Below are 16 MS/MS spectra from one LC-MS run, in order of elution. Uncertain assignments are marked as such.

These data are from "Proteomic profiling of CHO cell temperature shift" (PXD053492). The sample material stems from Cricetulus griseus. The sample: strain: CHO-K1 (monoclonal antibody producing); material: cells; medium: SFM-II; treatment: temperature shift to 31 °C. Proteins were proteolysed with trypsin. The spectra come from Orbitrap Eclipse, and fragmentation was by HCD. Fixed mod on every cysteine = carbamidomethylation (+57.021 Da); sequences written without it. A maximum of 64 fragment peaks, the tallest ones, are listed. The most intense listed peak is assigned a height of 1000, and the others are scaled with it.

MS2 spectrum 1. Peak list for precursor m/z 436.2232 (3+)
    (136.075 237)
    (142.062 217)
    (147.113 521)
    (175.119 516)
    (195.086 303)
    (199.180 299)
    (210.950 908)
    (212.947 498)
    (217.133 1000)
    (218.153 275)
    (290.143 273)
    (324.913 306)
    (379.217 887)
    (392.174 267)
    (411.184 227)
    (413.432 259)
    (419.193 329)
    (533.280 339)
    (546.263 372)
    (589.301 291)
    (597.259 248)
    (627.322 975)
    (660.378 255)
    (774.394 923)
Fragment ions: no assignments
Possible peptides: unassigned
Observed mass: 1305.648 Da

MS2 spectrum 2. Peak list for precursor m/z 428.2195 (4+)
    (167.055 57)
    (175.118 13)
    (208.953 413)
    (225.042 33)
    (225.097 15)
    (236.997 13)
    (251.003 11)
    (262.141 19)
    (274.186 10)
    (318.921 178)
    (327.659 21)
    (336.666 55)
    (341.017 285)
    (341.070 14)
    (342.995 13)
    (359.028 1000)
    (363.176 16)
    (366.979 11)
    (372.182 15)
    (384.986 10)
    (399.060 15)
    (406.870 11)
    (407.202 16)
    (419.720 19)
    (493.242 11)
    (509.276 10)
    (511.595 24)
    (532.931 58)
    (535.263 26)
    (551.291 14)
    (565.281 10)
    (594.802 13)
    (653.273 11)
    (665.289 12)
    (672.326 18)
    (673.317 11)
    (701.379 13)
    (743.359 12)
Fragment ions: y1+ (175.118); y2+ (274.186); y6++ (419.720); b6+ (672.326); b6++ (336.666); b6-H2O++ (327.659)
Possible peptides:
#1 CQGGRLVTRTFCVR (50%)
Observed mass: 1708.849 Da

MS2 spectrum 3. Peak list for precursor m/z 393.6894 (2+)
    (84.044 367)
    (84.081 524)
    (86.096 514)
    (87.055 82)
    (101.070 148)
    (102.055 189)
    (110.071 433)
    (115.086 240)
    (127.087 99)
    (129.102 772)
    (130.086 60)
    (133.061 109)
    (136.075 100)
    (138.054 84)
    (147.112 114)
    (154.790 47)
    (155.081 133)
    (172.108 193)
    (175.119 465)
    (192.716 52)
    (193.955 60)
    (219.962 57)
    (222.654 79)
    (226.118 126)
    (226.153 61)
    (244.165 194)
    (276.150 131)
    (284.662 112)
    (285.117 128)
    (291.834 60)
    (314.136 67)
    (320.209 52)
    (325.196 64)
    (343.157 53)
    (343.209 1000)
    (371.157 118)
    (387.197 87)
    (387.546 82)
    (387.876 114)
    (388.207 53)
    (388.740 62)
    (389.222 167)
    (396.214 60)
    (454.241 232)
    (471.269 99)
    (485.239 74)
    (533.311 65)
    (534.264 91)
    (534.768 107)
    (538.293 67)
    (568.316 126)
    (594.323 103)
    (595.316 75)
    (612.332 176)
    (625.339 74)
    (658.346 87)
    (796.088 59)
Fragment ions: no assignments
Possible peptides: not identified
Observed mass: 785.364 Da

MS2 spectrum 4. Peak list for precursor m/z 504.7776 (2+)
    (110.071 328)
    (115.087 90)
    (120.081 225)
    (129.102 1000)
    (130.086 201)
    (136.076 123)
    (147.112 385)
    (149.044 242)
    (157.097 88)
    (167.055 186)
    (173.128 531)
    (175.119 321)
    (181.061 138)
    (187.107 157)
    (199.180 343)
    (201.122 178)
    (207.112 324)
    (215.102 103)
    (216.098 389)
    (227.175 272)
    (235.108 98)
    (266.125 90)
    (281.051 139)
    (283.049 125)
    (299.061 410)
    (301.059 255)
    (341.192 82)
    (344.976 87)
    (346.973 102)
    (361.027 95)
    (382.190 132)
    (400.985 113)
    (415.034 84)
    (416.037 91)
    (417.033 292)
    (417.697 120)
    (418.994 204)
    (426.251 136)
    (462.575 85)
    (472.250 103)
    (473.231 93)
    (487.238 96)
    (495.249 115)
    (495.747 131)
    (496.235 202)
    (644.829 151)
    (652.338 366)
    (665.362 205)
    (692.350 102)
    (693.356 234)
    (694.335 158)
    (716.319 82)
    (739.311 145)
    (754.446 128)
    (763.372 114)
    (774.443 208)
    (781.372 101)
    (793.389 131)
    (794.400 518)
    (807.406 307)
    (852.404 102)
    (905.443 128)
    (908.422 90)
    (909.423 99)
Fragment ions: no assignments
Possible peptides: unidentified
Observed mass: 1007.541 Da

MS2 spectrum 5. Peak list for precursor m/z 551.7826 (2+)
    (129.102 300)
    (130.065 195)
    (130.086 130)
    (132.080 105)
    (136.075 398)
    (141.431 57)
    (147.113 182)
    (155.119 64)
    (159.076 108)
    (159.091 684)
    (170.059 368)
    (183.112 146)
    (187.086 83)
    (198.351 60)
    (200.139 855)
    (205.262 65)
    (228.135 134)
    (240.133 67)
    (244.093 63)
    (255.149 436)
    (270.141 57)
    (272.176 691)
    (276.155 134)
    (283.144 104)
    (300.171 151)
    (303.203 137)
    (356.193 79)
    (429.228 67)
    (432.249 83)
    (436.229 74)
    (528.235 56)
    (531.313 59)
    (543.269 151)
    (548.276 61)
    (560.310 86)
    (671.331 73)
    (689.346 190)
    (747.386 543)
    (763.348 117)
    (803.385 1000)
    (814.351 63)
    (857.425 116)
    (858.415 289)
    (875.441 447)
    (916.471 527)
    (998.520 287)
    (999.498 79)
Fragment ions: no assignments
Possible peptides: no peptide assigned
Observed mass: 1101.551 Da

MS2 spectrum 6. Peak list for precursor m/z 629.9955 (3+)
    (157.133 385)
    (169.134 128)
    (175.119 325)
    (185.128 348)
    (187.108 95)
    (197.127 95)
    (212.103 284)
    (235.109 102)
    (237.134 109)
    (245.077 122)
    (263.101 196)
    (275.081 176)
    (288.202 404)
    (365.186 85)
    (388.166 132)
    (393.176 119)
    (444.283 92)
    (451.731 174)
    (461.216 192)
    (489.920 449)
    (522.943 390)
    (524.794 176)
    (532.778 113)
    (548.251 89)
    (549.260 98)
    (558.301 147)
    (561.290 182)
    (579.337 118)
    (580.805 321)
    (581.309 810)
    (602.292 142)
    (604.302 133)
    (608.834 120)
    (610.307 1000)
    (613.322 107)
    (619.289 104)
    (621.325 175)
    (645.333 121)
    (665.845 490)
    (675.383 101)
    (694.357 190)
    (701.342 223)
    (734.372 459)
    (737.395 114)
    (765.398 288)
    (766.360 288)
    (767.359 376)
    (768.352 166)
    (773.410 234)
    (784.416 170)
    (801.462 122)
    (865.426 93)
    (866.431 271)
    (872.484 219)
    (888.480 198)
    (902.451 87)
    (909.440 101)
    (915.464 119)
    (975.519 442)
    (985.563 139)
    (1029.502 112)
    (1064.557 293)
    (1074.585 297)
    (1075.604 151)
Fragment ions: no assignments
Possible peptides: no peptide assigned
Observed mass: 1886.965 Da

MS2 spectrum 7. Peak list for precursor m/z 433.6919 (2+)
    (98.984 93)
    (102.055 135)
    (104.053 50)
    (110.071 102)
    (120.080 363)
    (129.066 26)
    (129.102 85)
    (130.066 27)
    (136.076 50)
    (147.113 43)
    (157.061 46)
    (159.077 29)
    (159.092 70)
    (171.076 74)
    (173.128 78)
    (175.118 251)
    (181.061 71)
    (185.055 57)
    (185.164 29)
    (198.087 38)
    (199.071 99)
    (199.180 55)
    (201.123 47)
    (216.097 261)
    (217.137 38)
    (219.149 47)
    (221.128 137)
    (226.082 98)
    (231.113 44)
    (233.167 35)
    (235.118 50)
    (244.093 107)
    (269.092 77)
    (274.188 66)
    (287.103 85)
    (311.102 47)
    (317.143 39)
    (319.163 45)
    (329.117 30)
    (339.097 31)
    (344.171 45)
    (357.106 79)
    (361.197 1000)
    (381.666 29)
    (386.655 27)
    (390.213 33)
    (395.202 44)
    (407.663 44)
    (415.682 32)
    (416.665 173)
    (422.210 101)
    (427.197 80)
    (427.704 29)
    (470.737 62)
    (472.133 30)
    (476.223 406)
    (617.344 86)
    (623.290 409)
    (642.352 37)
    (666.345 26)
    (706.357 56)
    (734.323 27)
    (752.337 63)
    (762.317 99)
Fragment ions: no assignments
Possible peptides: unknown
Observed mass: 865.369 Da

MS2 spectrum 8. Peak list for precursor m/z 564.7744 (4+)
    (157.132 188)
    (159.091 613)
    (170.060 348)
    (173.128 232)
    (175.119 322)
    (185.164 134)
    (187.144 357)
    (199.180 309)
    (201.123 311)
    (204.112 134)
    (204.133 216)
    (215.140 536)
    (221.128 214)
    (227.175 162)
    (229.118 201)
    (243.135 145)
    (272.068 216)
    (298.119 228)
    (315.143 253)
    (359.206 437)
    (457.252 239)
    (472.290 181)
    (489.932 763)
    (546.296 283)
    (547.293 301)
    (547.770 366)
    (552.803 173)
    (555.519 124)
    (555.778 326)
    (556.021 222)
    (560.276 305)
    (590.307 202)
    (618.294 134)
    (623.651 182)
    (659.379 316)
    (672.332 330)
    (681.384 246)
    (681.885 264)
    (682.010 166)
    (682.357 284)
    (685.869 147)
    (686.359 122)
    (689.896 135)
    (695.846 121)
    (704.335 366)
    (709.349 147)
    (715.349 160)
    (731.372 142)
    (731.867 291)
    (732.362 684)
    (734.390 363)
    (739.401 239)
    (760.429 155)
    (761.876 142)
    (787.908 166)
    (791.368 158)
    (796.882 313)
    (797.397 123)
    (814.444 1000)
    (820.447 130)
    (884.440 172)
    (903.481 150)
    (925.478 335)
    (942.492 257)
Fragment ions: no assignments
Possible peptides: no confident match
Observed mass: 2255.068 Da

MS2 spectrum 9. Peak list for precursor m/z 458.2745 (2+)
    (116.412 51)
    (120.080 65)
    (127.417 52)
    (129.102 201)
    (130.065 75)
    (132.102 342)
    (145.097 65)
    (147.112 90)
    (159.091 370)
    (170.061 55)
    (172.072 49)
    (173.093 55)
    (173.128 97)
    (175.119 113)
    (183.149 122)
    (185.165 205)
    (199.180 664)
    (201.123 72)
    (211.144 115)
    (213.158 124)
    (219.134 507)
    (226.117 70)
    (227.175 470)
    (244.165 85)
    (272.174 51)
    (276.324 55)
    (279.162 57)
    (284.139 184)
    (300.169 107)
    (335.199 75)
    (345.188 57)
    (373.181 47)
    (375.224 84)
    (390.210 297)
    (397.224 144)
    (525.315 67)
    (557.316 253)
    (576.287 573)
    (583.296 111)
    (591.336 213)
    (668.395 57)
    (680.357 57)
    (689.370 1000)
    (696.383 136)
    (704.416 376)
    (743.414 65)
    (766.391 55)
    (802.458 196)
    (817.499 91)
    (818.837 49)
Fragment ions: y1+ (175.119); y3+ (390.210); y4+ (576.287); y5+ (689.370); y5++ (345.188); y6+ (802.458); b2+ (227.175); y3-NH3+ (373.181); a2+ (199.180); internal LW-CO (272.174); internal LW (300.169); imm(W) (159.091)
Possible peptides:
#1 LLLWSQR (85%)
Chemical formula: C43H70N12O10; Precursor mass error: +0.7 ppm; Explained intensity: 46%; Observed mass: 914.534 Da

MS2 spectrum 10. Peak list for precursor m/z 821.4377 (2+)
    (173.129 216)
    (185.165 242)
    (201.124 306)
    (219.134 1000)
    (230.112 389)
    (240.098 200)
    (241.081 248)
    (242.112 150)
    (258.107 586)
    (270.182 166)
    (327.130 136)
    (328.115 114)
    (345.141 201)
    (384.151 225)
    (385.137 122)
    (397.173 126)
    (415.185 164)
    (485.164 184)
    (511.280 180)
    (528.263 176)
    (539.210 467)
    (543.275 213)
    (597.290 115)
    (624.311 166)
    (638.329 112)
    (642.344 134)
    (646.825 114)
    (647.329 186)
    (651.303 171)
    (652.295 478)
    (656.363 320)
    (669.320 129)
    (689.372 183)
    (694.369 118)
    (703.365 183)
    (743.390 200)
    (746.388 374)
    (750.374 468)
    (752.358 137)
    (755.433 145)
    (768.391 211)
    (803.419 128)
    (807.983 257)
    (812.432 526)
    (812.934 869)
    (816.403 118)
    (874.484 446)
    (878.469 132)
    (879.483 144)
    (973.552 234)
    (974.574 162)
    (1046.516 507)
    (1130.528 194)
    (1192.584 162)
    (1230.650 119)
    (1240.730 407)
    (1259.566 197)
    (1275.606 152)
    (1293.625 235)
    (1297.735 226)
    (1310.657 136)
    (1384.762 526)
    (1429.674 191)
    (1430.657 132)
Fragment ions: no assignments
Possible peptides: none found
Observed mass: 1640.861 Da

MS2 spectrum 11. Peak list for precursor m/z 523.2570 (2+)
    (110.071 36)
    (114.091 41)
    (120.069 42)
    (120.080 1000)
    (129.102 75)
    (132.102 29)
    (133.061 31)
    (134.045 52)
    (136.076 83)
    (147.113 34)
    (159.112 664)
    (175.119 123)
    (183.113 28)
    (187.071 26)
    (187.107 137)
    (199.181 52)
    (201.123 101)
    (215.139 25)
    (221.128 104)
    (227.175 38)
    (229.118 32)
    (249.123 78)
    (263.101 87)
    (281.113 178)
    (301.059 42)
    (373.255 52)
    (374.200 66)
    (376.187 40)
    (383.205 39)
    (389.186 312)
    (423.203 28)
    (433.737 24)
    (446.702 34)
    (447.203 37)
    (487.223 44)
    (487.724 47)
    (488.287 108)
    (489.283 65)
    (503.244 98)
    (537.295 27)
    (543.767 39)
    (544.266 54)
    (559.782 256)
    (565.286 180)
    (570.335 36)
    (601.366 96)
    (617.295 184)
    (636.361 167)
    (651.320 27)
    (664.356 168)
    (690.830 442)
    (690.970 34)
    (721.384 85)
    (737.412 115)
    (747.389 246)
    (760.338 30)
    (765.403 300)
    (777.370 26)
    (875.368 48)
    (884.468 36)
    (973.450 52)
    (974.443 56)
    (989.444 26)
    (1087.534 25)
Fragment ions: no assignments
Possible peptides: no peptide assigned
Observed mass: 1044.499 Da

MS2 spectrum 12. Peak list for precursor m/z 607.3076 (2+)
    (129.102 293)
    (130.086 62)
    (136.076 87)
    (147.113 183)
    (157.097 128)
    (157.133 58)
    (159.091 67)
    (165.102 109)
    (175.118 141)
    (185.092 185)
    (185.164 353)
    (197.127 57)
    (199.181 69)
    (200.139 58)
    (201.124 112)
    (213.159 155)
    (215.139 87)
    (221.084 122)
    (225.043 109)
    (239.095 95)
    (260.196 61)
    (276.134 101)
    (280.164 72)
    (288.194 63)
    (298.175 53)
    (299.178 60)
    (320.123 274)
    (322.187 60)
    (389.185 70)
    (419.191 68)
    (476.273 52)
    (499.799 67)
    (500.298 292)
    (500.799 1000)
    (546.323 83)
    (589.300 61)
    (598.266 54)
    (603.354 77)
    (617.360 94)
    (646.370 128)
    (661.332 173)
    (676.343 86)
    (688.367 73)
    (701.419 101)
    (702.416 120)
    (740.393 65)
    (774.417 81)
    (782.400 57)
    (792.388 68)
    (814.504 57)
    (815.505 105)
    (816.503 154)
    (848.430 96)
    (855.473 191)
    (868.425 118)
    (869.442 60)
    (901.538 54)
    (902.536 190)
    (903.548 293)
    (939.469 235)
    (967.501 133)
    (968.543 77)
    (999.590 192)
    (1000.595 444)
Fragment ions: no assignments
Possible peptides: no confident match
Observed mass: 1212.601 Da

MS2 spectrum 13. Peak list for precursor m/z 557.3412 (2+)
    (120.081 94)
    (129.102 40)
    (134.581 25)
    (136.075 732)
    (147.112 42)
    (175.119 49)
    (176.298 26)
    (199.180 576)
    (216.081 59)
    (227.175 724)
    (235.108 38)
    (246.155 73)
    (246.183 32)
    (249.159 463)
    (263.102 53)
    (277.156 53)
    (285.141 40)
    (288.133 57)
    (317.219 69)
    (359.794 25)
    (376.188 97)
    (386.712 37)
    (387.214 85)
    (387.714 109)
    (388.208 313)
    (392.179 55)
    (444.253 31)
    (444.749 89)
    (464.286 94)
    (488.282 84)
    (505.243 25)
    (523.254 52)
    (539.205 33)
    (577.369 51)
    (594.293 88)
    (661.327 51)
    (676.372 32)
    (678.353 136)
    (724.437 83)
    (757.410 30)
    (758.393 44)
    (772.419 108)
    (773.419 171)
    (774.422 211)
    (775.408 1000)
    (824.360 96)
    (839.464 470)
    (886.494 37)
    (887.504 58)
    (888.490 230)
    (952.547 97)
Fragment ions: no assignments
Possible peptides: no reliable match
Observed mass: 1112.668 Da
A peptide near this m/z would explain some peaks: YLDFIFAVK [z=2] - y1+ (147.112); y2+ (246.183); b2+ (277.156); y3+ (317.219); b3+ (392.179); y4+ (464.286); y5+ (577.369); y6+ (724.437); y7+ (839.464); y8+ (952.547)

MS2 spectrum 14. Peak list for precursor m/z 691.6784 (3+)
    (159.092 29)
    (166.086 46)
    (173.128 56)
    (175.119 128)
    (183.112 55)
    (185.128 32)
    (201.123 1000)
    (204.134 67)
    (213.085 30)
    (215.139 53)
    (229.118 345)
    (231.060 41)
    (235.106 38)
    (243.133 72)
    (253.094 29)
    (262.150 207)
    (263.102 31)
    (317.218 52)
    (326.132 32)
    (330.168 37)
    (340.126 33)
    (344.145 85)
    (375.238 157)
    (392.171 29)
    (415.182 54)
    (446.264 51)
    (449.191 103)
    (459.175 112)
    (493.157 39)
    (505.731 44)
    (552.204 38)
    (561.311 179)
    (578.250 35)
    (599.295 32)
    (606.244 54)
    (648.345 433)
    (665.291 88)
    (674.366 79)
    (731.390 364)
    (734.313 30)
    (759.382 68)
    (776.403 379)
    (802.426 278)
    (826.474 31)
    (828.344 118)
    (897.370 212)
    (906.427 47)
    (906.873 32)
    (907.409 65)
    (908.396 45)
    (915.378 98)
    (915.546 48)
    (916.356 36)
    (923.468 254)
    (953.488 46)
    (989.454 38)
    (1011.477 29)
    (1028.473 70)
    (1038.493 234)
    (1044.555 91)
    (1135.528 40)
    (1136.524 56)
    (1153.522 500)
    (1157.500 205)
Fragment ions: no assignments
Possible peptides: no peptide assigned
Observed mass: 2072.013 Da
A peptide near this m/z would explain some peaks: DLDDFQSWLSR [z=2] - y1+ (175.119); b2+ (229.118); y2+ (262.150); b3+ (344.145); y3+ (375.238); b4+ (459.175); y4+ (561.311); b5+ (606.244); y5+ (648.345); y6+ (776.403); y7+ (923.468); y8+ (1038.493); y9+ (1153.522)

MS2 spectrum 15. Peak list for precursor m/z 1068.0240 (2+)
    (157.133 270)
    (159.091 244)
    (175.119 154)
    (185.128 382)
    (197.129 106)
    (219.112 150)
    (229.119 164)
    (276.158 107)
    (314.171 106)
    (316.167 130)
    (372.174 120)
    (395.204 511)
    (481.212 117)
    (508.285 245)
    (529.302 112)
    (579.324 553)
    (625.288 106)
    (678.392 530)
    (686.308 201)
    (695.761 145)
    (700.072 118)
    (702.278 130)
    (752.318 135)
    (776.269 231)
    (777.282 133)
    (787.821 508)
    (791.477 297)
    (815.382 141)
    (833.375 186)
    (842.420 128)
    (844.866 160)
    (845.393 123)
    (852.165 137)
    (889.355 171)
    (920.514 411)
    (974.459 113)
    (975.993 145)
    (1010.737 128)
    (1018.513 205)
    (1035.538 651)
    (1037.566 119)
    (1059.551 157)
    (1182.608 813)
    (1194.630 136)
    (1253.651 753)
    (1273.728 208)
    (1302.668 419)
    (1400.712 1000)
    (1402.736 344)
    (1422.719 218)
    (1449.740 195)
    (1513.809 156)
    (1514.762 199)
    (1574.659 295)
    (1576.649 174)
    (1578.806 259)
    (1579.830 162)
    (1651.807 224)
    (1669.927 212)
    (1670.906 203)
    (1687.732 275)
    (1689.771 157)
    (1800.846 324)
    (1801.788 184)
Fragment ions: y2+ (276.158); y11+ (1302.668); y12+ (1449.740); y14+ (1651.807); y17++ (1018.513); b2+ (197.129); b6+ (686.308); b7+ (833.375); b7-H2O+ (815.382); imm(W) (159.091)
Possible peptides:
#1 VPTWSDFPSWAMELLVEK (45%)
Observed mass: 2134.033 Da

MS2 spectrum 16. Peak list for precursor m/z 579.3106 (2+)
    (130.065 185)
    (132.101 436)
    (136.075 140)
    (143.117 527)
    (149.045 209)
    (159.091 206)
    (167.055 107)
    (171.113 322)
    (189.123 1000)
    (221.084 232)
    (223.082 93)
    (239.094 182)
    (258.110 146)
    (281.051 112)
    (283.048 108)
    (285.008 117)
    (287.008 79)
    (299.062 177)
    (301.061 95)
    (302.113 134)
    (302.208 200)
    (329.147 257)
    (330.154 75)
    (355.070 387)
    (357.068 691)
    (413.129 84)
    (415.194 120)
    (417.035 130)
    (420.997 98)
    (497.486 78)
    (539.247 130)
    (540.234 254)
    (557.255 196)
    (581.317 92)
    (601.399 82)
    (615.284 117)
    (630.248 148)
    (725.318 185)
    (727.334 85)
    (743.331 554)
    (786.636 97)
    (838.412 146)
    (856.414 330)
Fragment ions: no assignments
Possible peptides: no peptide assigned
Observed mass: 1156.607 Da